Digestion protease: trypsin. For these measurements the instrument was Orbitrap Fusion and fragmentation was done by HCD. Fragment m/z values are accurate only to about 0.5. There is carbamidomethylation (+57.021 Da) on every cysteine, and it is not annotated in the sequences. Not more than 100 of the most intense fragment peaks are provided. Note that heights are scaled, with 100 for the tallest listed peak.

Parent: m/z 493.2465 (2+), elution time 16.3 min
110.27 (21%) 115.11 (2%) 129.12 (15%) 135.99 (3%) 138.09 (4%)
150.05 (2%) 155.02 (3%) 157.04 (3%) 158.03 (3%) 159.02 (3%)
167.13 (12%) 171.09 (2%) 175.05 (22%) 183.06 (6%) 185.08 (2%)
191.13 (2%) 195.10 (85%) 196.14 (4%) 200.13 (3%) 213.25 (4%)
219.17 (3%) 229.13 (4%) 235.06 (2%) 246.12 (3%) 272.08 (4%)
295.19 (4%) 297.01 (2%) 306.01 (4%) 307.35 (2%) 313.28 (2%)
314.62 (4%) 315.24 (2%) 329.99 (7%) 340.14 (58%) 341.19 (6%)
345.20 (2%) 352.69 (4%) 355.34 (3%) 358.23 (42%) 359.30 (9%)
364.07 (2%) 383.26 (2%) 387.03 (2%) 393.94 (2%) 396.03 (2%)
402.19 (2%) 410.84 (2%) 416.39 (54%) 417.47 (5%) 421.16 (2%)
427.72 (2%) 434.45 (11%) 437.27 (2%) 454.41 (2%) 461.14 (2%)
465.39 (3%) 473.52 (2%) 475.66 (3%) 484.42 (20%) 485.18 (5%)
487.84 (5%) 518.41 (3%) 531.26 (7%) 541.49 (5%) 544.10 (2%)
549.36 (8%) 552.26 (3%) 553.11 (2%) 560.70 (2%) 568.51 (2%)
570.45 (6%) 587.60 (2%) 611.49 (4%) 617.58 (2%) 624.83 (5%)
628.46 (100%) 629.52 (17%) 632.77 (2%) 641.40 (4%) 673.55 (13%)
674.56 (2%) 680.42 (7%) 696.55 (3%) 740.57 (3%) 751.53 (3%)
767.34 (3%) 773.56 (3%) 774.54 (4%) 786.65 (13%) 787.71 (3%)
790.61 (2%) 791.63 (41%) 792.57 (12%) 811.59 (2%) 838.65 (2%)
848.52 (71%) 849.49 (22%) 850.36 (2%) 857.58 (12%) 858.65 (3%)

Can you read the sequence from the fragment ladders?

The precursor sits at m/z 493.2465 with charge 2+, so the neutral mass is 984.478 Da.

y series | from C-terminus | start H2O + H+ (19.018):
y1 175.05: +156.03 = R
y2 246.12: +71.07 = A
y3 345.20: +99.08 = V
y4 416.39: +71.19 = A
y6 628.46: +212.07 = a gap consistent with D + P, or L/I + V
y7 791.63: +163.17 = Y
y8 848.52: +56.89 = G
End of the y ladder to MH+: 136.97 = H

b ions read from the N-terminal end; the starting point is a proton (1.007):
b2 195.10: +194.09 = a gap consistent with G + H, or P + P
b3 358.23: +163.13 = Y
b5 570.45: +212.22 = a gap consistent with D + P, or L/I + V
b6 641.40: +70.95 = A
End of the b ladder to MH+ - H2O: 326.08 = a mass that would fit Y + Y

From these steps alone: HGY<212.22>AVAR.

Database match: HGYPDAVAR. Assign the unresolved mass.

PD accounts for the 212.22 gap (calc. 212.080).
Calculated mass 984.478 Da; observed 984.478 Da.

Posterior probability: 0.99
Fragment assignments: a2 (167.13), y1 (175.05), b2 (195.10), y2 (246.12), b3-18 (340.14), y3 (345.20), b3 (358.23), b3+i (359.30), y4 (416.39), y4+i (417.47), b4-18 (437.27), p-18^2 (484.42), b5-18 (552.26), b5 (570.45), y6 (628.46), y6+i (629.52), b6 (641.40), y7-18 (773.56), y7 (791.63), y7+i (792.57), y8 (848.52), y8+i (849.49)